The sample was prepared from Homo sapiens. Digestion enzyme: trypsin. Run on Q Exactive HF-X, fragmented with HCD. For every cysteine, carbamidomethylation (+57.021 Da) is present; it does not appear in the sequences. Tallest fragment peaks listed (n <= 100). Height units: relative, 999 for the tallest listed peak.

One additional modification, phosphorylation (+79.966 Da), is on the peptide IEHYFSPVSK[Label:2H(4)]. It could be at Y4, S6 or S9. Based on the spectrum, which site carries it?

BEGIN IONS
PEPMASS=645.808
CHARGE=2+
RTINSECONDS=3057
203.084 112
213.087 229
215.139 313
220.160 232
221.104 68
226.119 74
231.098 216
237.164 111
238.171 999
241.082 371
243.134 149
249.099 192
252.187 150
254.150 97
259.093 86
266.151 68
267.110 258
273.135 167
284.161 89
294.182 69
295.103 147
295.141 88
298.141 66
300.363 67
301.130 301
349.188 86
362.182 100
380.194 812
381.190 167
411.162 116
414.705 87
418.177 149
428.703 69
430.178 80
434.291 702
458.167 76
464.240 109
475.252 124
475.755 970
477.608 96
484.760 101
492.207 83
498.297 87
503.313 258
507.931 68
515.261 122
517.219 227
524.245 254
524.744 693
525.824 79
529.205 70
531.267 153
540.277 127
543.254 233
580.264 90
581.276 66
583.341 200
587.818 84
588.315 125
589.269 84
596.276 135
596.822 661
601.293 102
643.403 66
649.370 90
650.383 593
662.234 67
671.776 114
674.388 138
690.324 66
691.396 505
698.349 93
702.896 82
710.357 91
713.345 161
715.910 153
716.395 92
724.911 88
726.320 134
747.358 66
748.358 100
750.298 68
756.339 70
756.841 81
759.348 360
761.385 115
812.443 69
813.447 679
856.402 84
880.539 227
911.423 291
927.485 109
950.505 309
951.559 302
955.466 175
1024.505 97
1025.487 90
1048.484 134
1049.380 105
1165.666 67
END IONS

What is seen for b4 at 543.254, y5 at 601.293 and y6 at 748.358 fits S6 and does not fit Y4. Agreement with y2 at 238.171 and y4 at 434.291 is found for S6 but not for S9. S6 is the site: IEHYFS[Phospho]PVSK[Label:2H(4)].

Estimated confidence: confident
Fragment annotation: 238.171 (y2) | 434.291 (y4) | 601.293 (y5) | 748.358 (y6) | 911.423 (y7) | 1048.484 (y8) | 524.744 (y8 2+) | 589.269 (y9 2+) | 243.134 (b2) | 380.194 (b3) | 543.254 (b4) | 690.324 (b5) | 220.160 (y2-H2O) | 503.313 (y5-H3PO4) | 650.383 (y6-H3PO4) | 813.447 (y7-H3PO4) | 950.505 (y8-H3PO4) | 475.755 (y8-H3PO4 2+) | 540.277 (y9-H3PO4 2+) | 580.264 (y9-H2O 2+) | 362.182 (b3-H2O) | 759.348 (b6-H3PO4) | 856.402 (b7-H3PO4) | 428.703 (b7-H3PO4 2+) | 955.466 (b8-H3PO4) | 215.139 (a2) | 515.261 (a4) | 596.822 (p-H3PO4 2+) | 249.099 (internal-EH-H2O) | 266.151 (internal-PVS-H2O) | 267.110 (internal-EH) | 273.135 (internal-HY-CO) | 284.161 (internal-PVS) | 301.130 (internal-HY)